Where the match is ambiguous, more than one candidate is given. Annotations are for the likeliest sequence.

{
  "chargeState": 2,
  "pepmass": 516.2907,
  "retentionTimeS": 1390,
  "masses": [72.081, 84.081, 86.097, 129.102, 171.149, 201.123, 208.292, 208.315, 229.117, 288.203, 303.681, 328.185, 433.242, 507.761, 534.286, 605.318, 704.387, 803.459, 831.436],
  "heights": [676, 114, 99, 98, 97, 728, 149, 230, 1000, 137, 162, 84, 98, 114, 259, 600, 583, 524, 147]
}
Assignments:
m/z 288.20: y2
m/z 704.39: y6
m/z 803.46: y7
m/z 229.12: b2
m/z 328.19: b3
m/z 201.12: a2
m/z 72.08: Imm-V
m/z 86.10: Imm-L/I
First choice: DLVLSSEIR
ID confidence: very likely
Close rivals: none in contention
Modifications: none
Molecular formula: C44H78N12O16
Theoretical neutral mass: 1030.5659 Da
Error: +0.9 ppm
Explained intensity: 65%
Backbone bonds with an ion: 3 of 8
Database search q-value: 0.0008

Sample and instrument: The origin of the sample is Burkholderia sp. H5.7(2011). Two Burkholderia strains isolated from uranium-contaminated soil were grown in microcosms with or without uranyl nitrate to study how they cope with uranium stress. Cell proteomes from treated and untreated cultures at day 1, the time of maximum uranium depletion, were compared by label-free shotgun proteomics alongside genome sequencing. The sample: strain: SRS-46; genome: SAMN08567954; material: cells; treatment: uranyl nitrate; dose: 1000 µM uranium; time: 1 day; medium: 4 M medium with 0.04% yeast extract. Cleavage enzyme: trypsin. Instrument: Q Exactive.